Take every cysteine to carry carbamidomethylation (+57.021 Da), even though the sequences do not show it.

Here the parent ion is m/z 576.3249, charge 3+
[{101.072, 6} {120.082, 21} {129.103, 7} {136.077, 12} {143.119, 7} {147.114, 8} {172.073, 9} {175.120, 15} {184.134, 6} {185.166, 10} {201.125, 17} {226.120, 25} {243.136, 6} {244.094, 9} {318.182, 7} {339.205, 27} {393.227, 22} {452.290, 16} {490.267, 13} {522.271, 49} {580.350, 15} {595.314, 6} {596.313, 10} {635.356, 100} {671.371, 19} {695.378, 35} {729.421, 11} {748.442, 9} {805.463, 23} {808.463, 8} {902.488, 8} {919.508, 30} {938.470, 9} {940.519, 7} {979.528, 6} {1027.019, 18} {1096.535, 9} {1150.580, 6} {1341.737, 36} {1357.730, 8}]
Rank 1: PQLLQN(+0.98)INGIIEAFR [95%]
Formula: C78H127N21O23; Precursor mass error: +6.7 ppm; Protein's organism: Homo sapiens; Measured neutral mass: 1725.953 Da
Explained peaks: 635.356 y5; 522.271 y4; 695.378 b6; 919.508 y8; 339.205 b3; 226.120 b2; 805.463 y7; 393.227 y3; 120.082 F immonium; 452.290 b4; 175.120 y1; 580.350 b5; 748.442 y6; 172.073 NG internal; 244.094 QN(+0.98) internal; 902.488 y8-17; 808.463 b7; 318.182 y5^2; 101.072 Q immonium; 243.136 IE internal; 979.528 b9

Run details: This one is from Homo sapiens. Recorded for this sample: material: saliva; clinical group: healthy; fraction: 3. The digesting enzyme was trypsin. Fragmented by HCD.